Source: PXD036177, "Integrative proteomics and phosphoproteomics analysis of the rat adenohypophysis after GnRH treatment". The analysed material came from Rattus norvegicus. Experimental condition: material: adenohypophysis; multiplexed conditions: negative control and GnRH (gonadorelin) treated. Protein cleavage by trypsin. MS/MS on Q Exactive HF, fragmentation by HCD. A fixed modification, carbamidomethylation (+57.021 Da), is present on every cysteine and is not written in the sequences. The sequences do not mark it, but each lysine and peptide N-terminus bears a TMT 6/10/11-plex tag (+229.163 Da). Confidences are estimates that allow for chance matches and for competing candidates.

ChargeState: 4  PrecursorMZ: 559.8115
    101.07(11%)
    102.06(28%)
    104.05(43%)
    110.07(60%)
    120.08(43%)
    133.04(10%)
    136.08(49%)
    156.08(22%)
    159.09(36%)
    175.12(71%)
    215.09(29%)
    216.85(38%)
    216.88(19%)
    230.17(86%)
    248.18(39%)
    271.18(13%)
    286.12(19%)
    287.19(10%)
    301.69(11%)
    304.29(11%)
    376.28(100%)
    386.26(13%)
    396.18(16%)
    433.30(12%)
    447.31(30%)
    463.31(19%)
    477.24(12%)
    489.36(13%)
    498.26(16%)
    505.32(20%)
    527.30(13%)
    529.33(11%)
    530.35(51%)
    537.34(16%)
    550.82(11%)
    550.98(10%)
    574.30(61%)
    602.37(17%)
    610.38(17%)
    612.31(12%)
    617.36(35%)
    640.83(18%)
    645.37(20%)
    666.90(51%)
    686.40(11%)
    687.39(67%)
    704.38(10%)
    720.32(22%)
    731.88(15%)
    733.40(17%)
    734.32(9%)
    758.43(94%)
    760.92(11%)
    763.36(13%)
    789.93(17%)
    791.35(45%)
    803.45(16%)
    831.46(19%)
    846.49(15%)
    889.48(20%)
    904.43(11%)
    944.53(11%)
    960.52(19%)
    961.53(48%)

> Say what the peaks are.
m/z 376.28: y1 +K
m/z 433.30: y2 +G
m/z 530.35: y3 +P
m/z 537.34: y5++ +WK
m/z 617.36: y6++ +C
m/z 666.90: y7++ +V
m/z 960.52: y12++
m/z 477.24: b2 +SC
m/z 720.32: b4 +EN
m/z 791.35: b5 +A
m/z 904.43: b6 +I
m/z 763.36: a5
m/z 704.38: int. CWK
m/z 102.06: immonium E
m/z 133.04: immonium C(cam)
m/z 159.09: immonium W
m/z 230.17: tag ion

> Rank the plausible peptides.
  SCENAIVCWKPGK	99%